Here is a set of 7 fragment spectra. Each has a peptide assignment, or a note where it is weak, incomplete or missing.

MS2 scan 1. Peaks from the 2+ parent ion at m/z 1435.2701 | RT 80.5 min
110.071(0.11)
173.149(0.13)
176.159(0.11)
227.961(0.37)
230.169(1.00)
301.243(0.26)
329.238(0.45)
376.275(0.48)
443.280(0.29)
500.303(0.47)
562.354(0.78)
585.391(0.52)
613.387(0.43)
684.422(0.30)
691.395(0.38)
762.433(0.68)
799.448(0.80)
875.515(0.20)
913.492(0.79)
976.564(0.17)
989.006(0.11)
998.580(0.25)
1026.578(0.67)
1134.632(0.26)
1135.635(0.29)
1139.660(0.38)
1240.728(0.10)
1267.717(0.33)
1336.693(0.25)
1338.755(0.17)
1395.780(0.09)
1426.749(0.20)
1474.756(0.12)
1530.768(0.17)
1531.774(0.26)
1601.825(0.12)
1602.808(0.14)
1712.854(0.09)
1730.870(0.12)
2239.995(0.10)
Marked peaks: 376.275 y1 +K(+229.16); 562.354 y2 +W; 691.395 y3 +E; 762.433 y4 +A; 875.515 y5 +I; 976.564 y6 +T; 1134.632 y8 +SA; 1336.693 y10 +SD; 1530.768 y12 +GH; 329.238 b1 +(+229.16)-V; 443.280 b2 +N; 500.303 b3 +G; 613.387 b4 +I; 684.422 b5 +A; 799.448 b6 +D; 913.492 b7 +N; 1026.578 b8 +L; 1139.660 b9 +I; 1267.717 b10 +Q; 1338.755 b11 +A; 1395.780 b12 +G; 1712.854 y14-NH3; 301.243 a1; 585.391 a4; 998.580 a8; 110.071 H immonium; 230.169 whole tag; 1135.635 y8 M+1; 1531.774 y12 M+1
Candidate peptides:
1) (+229.16)-VNGIADNLIQAGHSDSATIAEWK(+229.16) as its M+1 isotope, probability 99%
Modifications: a TMT 6/10/11-plex tag on the N-terminus and a TMT 6/10/11-plex tag on K23

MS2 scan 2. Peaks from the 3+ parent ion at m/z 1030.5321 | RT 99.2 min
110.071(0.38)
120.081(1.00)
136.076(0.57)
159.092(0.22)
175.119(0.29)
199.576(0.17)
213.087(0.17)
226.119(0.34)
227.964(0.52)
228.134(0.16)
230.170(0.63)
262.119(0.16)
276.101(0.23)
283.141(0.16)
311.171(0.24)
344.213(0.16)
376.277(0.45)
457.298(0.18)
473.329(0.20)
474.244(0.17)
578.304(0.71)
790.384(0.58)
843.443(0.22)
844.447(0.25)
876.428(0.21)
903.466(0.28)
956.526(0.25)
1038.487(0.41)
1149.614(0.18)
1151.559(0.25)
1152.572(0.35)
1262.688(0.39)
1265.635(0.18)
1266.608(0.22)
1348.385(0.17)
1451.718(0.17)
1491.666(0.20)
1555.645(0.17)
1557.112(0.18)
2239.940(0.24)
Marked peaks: 175.119 y1 +R; 578.304 y4 +FQQ; 790.384 y6 +PD; 903.466 y7 +I; 1149.614 y9 +FV; 1262.688 y10 +L; 344.213 b1 +(+229.16)-N; 457.298 b2 +L; 1038.487 b7; 1151.559 b8 +I; 1451.718 b11 +NSV; 213.087 int. PD; 228.134 int. IN; 276.101 int. M(+15.99)Q; 120.081 F immonium; 136.076 Y immonium; 230.170 whole tag; 1152.572 b8 M+1
Candidate peptides:
1) (+229.16)-NLGNSC(+57.02)YINSVM(+15.99)QVLFVIPDFQQR as its M+2 isotope, probability 90%
Modifications: a TMT 6/10/11-plex tag on the N-terminus, carbamidomethylation on C6 and oxidation on M12
From protein: Ubiquitin carboxyl-terminal hydrolase (Usp5, Q9VZU7)
Species: Drosophila melanogaster

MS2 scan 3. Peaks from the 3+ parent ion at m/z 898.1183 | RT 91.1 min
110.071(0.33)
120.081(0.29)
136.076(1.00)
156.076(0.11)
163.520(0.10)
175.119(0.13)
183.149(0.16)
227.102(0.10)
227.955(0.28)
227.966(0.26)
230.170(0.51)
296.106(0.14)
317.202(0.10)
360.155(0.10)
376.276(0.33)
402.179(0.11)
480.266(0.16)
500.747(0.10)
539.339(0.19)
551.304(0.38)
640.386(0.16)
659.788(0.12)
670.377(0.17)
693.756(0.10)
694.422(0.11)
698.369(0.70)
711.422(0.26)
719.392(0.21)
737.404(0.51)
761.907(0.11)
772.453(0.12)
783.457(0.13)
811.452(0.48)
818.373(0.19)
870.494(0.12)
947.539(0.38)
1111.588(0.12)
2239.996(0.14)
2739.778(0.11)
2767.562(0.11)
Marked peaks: 376.276 y1 +K(+229.16); 539.339 y2 +Y; 640.386 y3 +T; 711.422 y4 +A; 1111.588 y8; 737.404 b5; 947.539 b7 +PL; 719.392 b5-H2O; 120.081 F immonium; 136.076 Y immonium; 230.170 whole tag
Candidate peptides:
1) (+229.16)-LSYGSPLYC(+57.02)YFDGEVATYK(+229.16) as its M+1 isotope, probability 90%
Modifications: a TMT 6/10/11-plex tag on the N-terminus, carbamidomethylation on C9 and a TMT 6/10/11-plex tag on K19
From protein: DNA-directed RNA polymerase I subunit RPA2 (Polr1B, P20028)
Species: Drosophila melanogaster

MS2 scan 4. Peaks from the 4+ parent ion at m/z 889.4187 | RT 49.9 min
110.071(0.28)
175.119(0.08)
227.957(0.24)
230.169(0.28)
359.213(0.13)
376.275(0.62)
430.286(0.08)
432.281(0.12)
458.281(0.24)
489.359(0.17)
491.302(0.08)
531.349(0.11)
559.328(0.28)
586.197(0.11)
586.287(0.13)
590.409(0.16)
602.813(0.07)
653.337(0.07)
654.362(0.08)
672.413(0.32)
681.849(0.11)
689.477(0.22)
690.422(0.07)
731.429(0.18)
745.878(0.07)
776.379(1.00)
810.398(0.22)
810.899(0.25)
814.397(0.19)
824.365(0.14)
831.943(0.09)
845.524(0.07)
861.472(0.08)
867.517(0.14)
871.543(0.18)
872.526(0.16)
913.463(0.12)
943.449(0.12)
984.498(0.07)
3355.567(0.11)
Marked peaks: 376.275 y1 +K(+229.16); 491.302 y2 +D; 654.362 y3 +Y; 814.397 y4 +C(+57.02); 913.463 y5 +V; 984.498 y6 +A; 602.813 b7^2; 653.337 b8^2 +T; 681.849 b9^2 +G; 745.878 b11^2 +AG; 810.398 b12^2 +E; 586.287 b13^3 +H; 943.449 b14^2 +E; 824.365 b19^3; 586.197 int. PEEDD; 110.071 H immonium; 230.169 whole tag; 810.899 b12^2 M+1
Candidate peptides:
1) (+229.16)-K(+229.16)DDSGNETGAGEHEPEEDDVAVC(+57.02)YDK(+229.16) as its M+1 isotope, probability 99%
Modifications: a TMT 6/10/11-plex tag on the N-terminus, a TMT 6/10/11-plex tag on K1, carbamidomethylation on C23 and a TMT 6/10/11-plex tag on K26
From protein: Trailer hitch, isoform H (tral, M9PF20)
Species: Drosophila melanogaster

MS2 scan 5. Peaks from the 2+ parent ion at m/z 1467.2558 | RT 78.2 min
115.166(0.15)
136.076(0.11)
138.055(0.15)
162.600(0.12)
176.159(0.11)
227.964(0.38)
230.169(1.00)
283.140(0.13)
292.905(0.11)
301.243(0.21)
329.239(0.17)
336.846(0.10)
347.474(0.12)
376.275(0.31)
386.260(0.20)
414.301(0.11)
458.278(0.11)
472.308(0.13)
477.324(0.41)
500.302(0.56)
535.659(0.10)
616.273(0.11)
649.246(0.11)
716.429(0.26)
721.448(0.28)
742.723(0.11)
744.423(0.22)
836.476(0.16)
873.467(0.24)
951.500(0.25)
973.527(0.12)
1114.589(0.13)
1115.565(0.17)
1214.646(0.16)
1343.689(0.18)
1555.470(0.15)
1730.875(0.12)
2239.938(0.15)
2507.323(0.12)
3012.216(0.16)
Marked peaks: 376.275 y1 +K(+229.16); 477.324 y2 +T; 721.448 y4 +ML; 836.476 y5 +D; 951.500 y6 +D; 329.239 b1 +(+229.16)-V; 386.260 b2 +G; 500.302 b3 +N; 744.423 b5 +PF; 873.467 b6 +E; 1115.565 b8 +QN; 1214.646 b9 +V; 301.243 a1; 472.308 a3; 716.429 a5; 283.140 int. QGP; 616.273 int. PFEQN; 230.169 whole tag
Candidate peptides:
1) (+229.16)-VGNPFEQNVQQGPQIDDDMLTK(+229.16) as its M+2 isotope, probability 95%
Modifications: a TMT 6/10/11-plex tag on the N-terminus and a TMT 6/10/11-plex tag on K22

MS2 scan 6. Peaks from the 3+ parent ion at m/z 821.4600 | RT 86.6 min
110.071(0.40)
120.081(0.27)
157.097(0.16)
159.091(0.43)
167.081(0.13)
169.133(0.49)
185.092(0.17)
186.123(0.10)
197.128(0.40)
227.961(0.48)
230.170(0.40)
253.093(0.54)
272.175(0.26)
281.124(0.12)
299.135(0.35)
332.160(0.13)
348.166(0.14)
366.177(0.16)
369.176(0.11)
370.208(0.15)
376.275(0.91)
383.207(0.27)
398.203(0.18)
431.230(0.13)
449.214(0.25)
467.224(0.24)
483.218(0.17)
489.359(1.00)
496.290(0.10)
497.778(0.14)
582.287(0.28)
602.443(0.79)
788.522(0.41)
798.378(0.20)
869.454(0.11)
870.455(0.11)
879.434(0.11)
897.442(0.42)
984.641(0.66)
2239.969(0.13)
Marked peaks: 376.275 y1 +K(+229.16); 489.359 y2 +I; 602.443 y3 +I; 788.522 y4 +W; 984.641 y6 +PV; 253.093 b2 +HD; 366.177 b3 +L; 467.224 b4 +T; 798.378 b7 +PSF; 897.442 b8 +V; 348.166 b3-H2O; 449.214 b4-H2O; 879.434 b8-H2O; 869.454 a8; 157.097 int. PS-CO; 167.081 int. PS-H2O; 169.133 int. VP-CO; 185.092 int. PS; 197.128 int. VP; 281.124 int. PSN-H2O; 299.135 int. PSN; 332.160 int. PSF; 369.176 int. PSPS; 383.207 int. PVW; 398.203 int. PSNV; 431.230 int. PSFV; 483.218 int. PSPSN; 496.290 int. PVWI; 582.287 int. PSPSNV; 110.071 H immonium; 120.081 F immonium; 159.091 W immonium; 230.170 whole tag; 870.455 a8 M+1
Candidate peptides:
1) HDLTPSFVPSPSNVPVWIIK(+229.16), probability 99%
Modifications: a TMT 6/10/11-plex tag on K20

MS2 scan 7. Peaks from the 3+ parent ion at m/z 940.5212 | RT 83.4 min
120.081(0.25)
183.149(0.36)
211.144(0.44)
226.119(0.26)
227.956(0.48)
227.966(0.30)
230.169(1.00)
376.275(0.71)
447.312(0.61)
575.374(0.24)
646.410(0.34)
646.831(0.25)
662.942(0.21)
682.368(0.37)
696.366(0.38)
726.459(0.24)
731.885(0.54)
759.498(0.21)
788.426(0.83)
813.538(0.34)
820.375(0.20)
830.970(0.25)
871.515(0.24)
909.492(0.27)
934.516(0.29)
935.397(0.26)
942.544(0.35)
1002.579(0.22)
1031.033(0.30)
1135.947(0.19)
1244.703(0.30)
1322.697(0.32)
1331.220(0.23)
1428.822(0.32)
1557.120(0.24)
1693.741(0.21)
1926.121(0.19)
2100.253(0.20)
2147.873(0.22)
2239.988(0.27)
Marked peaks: 376.275 y1 +K(+229.16); 447.312 y2 +A; 575.374 y3 +Q; 646.410 y4 +A; 759.498 y5 +L; 1002.579 y7 +NQ(+0.98); 1244.703 y9 +LE; 1428.822 y11 +AL; 820.375 b5; 935.397 b6 +D; 646.831 b7^2 +K(+229.16); 696.366 b8^2 +V; 731.885 b9^2 +A; 788.426 b10^2 +L; 909.492 b12^2 +LE; 1031.033 b14^2 +NQ(+0.98); 871.515 y6-NH3; 934.516 p-H2O^3; 230.169 whole tag
Candidate peptides:
1) (+229.16)-TNMEDDK(+229.16)VALLENQ(+0.98)LAQAK(+229.16), probability 60%
2) (+229.16)-TNMEDDK(+229.16)VALLEN(+0.98)QLAQAK(+229.16), probability 40%

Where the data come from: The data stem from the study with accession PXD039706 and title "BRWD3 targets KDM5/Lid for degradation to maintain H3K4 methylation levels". Species: Drosophila melanogaster. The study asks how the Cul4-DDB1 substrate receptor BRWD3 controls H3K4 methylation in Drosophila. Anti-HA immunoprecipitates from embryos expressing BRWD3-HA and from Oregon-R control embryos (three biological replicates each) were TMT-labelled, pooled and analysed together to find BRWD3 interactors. Conditions of this sample: material: embryos; time: 18-24 h after egg laying; extract: anti-HA immunoprecipitation; mixed conditions: BRWD3-HA IP and Oregon-R control IP, 3 replicates each. The proteins were cleaved with trypsin. Tandem mass spectra were obtained on Orbitrap Fusion by means of HCD fragmentation.